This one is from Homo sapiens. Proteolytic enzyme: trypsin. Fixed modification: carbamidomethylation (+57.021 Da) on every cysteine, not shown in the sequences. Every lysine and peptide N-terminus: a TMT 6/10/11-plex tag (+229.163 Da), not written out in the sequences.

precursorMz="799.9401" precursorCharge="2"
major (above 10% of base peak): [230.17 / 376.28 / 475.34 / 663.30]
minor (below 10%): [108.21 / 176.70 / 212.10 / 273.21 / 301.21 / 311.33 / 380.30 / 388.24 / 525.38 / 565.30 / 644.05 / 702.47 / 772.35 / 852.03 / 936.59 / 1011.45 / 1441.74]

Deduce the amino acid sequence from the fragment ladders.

Precursor m/z = 799.9401, charge = 2+, neutral mass = 1597.866 Da.

y fragments, read from the C-terminus, starting with one water and one proton (19.018):
y1 376.28: +357.26 = K(+229.16)
y2 475.34: +99.06 = V
y4 702.47: +227.13 = a mass that would fit A + R, or L/I + N, or Q + V
y6 936.59: +234.12 = a mass that would fit A + Y, or F + S, or H + P
How far from the last y ion to MH+? 662.28 = residues not identified by this step

b series from the N-terminal end, starting value H+ (1.007):
b1 301.21: +300.20 = A with the terminal +229.16
b2 388.24: +87.03 = S
b4 663.30: +275.06 = a mass that would fit C(+57.02) + D
b? 1011.45: +348.15 = residues not identified by this step
(MH+ - H2O) less the final b ion: 569.41 = residues not identified by this step

Across the two ladders, b 1011.45 to the complement of y 702.47: 114.04 = N
Across the two ladders, b 1011.45 to the complement of y 475.34: 113.09 = L/I

Together the steps give AS[275.06][234.12]NLVK, with each open stretch written as its mass. L stands for leucine or isoleucine, which have the same mass.

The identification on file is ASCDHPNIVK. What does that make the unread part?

Gap 275.06 -> C[Carbamidomethyl]D (275.058)
Gap 234.12 -> HP (234.112)
The whole peptide comes to 1597.865 Da, against 1597.866 measured.

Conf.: 99%
Fragment ions: 212.10: int. PN | 230.17: intact tag | 273.21: a(1) | 301.21: b(1) | 376.28: y(1) | 388.24: b(2) | 475.34: y(2) | 663.30: b(4) | 702.47: y(4) | 936.59: y(6) | 1011.45: b(7)